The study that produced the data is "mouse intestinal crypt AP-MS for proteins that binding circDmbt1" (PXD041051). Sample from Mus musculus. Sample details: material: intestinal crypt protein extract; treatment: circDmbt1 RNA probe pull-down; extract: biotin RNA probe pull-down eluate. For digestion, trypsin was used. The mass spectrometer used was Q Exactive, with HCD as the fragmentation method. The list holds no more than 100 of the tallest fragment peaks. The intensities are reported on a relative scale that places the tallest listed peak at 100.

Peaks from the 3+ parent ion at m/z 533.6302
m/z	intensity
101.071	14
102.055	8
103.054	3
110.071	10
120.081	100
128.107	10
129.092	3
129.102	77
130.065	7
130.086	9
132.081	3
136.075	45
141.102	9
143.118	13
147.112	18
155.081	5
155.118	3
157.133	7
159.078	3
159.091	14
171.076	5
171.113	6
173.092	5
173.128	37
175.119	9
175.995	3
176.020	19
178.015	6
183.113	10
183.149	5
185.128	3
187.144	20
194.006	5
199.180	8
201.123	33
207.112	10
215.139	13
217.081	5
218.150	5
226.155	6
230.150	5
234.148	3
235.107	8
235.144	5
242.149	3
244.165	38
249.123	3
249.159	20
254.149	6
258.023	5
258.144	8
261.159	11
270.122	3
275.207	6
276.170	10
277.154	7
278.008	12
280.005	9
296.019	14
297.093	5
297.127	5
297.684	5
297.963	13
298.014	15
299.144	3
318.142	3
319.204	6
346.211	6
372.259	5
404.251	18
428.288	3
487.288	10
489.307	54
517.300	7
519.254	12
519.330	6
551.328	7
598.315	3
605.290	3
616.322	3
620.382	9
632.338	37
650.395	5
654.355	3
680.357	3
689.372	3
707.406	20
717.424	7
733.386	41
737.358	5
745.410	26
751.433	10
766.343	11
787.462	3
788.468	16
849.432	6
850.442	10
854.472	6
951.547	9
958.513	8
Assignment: KVSLTTDFSTFKPK 0.99
Modified residues: none; Precursor mass error: -1.7 ppm; Share of listed intensity explained: 27%; Source protein: Beta-1,4 N-acetylgalactosaminyltransferase 2 (B4galnt2, Q09199); Precursor neutral mass: 1597.869 Da; Order taken from the database: K1-L4, T5-D7
Peak labels: 120.081 [imm F], 129.102 [y1-H2O], 130.086 [y1-NH3], 147.112 [y1], 226.155 [y2-H2O], 244.165 [y2], 372.259 [y3], 428.288 [b4], 519.330 [y4], 620.382 [y5], 707.406 [y6], 745.410 [b7], 854.472 [y7]